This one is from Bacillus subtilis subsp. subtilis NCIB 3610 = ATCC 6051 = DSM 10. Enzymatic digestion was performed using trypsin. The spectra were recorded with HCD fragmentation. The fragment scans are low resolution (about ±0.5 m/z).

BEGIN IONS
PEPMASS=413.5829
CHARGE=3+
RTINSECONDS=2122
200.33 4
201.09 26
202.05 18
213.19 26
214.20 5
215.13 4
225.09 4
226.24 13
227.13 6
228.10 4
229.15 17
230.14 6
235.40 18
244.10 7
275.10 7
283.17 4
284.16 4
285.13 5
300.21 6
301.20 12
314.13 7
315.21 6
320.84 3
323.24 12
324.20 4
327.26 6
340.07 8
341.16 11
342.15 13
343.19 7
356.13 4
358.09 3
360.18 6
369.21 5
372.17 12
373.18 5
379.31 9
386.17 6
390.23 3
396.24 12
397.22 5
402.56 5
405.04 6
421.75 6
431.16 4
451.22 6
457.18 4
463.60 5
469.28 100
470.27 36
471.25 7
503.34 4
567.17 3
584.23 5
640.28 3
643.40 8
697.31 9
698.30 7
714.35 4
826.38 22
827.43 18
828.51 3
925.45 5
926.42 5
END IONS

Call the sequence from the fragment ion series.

With a charge of 3+, the precursor at m/z 413.5829 amounts to 1237.727 Da as a neutral molecule.

From a start of water plus a proton (19.018), the y ions read from the C-terminal end:
y2 275.10: +256.08 = maybe K/Q + K/Q
y3 372.17: +97.07 = P
y4 469.28: +97.11 = P
y5 584.23: +114.95 = D
y6 697.31: +113.08 = L/I
y7 826.38: +129.07 = E
y8 925.45: +99.07 = V
The whole peptide (MH+) lies 313.28 above the last y ion, matching an unresolved gap

b ladder, starting at 1.007 for a proton, read from the N-terminus:
b2 201.09: +200.08 = a gap (could be A + E, or L/I + S, or T + V, in either order)
b3 314.13: +113.04 = L/I

Reading, N- to C-terminus: [200.08]LVELDPP[256.08] (unresolved stretches are given as masses). L stands for leucine or isoleucine, which have the same mass.

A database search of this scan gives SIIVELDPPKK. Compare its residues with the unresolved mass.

200.08 = SI (calculated 200.116)
256.08 = KK (calculated 256.190)
The peptide's calculated mass is 1237.728 Da.

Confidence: 0.98
Fragment annotation:
| m/z | ion |
|---|---|
| 469.28 | y4+ |
| 470.27 | y4+ isotope |
| 201.09 | b2+ |
| 826.38 | y7+ |
| 235.40 | y4++ |
| 372.17 | y3+ |
| 697.31 | y6+ |
| 275.10 | y2+ |
| 314.13 | b3+ |
| 451.22 | y4-H2O+ |
| 584.23 | y5+ |
| 925.45 | y8+ |